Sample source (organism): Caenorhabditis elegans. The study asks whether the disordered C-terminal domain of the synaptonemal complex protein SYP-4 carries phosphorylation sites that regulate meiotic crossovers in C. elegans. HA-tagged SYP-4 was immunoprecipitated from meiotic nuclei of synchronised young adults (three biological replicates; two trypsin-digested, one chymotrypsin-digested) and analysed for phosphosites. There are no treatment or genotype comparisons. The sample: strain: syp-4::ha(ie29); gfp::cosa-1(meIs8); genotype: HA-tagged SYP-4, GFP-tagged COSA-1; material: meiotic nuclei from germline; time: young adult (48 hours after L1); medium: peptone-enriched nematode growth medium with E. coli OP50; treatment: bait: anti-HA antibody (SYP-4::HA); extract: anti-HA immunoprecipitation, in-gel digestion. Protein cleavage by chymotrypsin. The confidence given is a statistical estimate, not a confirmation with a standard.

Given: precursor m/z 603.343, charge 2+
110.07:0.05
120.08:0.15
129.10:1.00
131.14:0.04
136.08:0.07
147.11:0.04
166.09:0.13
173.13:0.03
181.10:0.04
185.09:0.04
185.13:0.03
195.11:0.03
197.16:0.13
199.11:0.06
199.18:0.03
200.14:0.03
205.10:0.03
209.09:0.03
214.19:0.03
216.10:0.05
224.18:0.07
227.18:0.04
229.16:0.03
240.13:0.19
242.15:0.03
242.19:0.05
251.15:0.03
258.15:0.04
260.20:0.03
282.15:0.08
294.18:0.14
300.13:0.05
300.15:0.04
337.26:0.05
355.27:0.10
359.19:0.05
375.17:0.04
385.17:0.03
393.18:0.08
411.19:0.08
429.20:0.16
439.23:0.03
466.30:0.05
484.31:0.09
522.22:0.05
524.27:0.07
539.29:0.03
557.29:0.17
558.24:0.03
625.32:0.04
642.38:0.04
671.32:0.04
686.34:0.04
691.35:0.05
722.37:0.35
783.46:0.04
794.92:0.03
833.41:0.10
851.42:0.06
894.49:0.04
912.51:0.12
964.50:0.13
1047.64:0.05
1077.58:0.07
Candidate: KLIEPTTEKF
Est. probability: 99%
Mods: none
Molecular formula: C56H92N12O17
Calculated mass: 1204.6703 Da
Share of listed intensity explained: 46%
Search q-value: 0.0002
Protein match: Neuferricin homolog (tag-131, Q9XXA7)
Taxon: Caenorhabditis elegans
Explained peaks: y6 at 722.37; internal-PTTEK at 557.29; internal-EPTT at 429.20; imm F at 120.08; y2 at 294.18; y1 at 166.09; y8 at 964.50; b8 at 912.51; b3 at 355.27; y7-H2O at 833.41; b4 at 484.31; internal-PTT-H2O at 282.15; y9 at 1077.58; b2-H2O at 224.18; y4 at 524.27; y7 at 851.42; internal-TEK at 359.19; b2 at 242.19; b4-H2O at 466.30; b3-H2O at 337.26; internal-PTT at 300.15; b8-H2O at 894.49; y5 at 625.32; b7 at 783.46; a2 at 214.19